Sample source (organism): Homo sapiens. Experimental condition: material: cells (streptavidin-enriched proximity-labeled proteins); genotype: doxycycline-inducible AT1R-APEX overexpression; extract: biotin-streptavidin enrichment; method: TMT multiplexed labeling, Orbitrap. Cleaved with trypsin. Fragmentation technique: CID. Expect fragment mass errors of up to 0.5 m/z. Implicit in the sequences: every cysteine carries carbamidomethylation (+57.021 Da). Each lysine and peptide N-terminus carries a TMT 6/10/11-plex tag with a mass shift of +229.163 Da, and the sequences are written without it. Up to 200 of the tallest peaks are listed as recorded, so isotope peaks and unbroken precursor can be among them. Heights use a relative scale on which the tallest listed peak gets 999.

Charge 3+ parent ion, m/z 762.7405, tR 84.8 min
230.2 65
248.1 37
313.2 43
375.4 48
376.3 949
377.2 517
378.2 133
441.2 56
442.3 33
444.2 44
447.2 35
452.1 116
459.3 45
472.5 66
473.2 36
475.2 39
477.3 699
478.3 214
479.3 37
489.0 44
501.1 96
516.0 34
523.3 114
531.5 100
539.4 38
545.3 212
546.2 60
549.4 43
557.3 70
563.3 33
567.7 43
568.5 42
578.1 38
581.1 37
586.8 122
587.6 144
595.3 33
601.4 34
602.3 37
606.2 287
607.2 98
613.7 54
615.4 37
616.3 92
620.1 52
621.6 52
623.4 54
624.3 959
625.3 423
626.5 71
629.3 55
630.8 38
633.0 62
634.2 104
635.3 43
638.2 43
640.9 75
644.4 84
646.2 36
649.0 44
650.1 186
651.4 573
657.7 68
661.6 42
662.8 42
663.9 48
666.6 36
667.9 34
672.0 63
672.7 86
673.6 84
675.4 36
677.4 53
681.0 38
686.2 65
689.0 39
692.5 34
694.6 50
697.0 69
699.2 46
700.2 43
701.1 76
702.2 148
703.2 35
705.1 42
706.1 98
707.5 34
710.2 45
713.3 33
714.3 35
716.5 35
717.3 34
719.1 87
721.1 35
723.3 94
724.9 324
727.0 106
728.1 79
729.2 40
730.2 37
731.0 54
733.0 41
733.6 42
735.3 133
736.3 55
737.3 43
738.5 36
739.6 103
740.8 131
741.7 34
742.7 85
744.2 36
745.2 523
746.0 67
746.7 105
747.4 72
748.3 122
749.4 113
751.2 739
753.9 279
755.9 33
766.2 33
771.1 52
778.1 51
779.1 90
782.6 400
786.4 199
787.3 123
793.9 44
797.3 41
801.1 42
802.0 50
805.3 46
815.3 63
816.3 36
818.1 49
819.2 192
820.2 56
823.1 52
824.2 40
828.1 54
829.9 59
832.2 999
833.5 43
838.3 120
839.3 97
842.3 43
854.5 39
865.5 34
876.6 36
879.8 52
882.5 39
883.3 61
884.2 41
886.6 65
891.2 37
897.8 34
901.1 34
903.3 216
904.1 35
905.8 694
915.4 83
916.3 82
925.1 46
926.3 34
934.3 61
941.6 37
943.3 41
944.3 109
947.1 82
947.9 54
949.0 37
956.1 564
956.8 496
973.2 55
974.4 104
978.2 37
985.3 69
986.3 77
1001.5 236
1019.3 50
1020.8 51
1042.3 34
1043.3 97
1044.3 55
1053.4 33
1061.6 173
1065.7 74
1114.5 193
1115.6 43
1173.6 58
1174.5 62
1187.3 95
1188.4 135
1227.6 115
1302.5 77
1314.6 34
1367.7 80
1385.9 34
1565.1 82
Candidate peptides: {"FPAAGLEQEEFDVFTK": "99%"}
Formula: C101[13C]8H162N20[15N]2O31
Precursor mass error: +0.5 ppm
Cleavages seen: 12 of 15
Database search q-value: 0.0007
From protein: BMP-2-inducible protein kinase (BMP2K, Q9NSY1)
Protein's organism: Homo sapiens
Measured neutral mass: 2285.200 Da
Residues the ladder does not order: F1-A3, G5-L6
Fragment ions: 376.3 is y1, 477.3 is y2, 478.3 is y2 13C, 545.3 is b3, 546.2 is b3 13C, 586.8 is b9++, 616.3 is b4, 624.3 is y3, 625.3 is y3 13C, 651.4 is b10++, 723.3 is y4, 724.9 is b11++, 751.2 is y10++, 782.6 is b12++, 786.4 is b6, 787.3 is b6 13C, 832.2 is b13++, 838.3 is y5, 905.8 is b14++, 915.4 is b7, 1043.3 is b8, 1044.3 is b8 13C, 1114.5 is y7, 1115.6 is y7 13C